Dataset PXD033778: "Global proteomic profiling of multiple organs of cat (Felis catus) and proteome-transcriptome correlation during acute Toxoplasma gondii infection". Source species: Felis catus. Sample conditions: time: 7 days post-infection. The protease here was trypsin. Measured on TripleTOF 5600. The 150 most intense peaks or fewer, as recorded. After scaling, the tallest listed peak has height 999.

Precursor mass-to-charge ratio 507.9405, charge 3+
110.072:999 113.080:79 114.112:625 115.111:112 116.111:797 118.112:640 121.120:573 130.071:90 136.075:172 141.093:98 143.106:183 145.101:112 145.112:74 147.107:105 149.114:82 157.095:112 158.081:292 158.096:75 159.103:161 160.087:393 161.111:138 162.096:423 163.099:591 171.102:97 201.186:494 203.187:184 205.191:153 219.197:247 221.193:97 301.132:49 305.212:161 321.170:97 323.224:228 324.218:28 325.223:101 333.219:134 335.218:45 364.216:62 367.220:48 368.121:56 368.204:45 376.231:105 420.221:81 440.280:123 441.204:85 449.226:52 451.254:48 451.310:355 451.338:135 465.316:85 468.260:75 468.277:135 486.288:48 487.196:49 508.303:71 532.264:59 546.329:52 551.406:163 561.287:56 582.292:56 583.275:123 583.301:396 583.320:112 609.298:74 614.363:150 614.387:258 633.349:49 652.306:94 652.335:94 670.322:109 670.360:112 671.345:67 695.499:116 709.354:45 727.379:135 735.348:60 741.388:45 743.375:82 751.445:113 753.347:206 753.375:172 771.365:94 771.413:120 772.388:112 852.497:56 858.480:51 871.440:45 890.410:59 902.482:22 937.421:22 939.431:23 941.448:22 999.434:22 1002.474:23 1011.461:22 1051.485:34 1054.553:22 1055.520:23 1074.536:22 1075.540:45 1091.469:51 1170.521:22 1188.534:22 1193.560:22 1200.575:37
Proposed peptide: (itraq8)-YDSTHYK(itraq8), almost certain
Monoisotopic mass: 1520.8085 Da
Mass error: -5.8 ppm
Matched intensity: 41%
Backbone bonds with an ion: 6 of 6
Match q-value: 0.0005
Protein match: Aldo-keto reductase family 1 member A1 (AKR1A1, A0ABI8A098)
Location: 141-147
Species: Felis catus
Marked peaks:
  110.072 immonium H
  116.111 reporter ion
  118.112 reporter ion
  114.112 reporter ion
  121.120 reporter ion
  583.301 b2
  451.310 y1
  614.387 y2
  136.075 immonium Y
  753.375 b4-H2O
  305.212 tag ion
  468.277 b1
  440.280 a1
  751.445 y3
  115.111 reporter ion
  670.322 b3
  376.231 y3(2+)
  652.335 b3-H2O
  852.497 y4
  1054.553 y6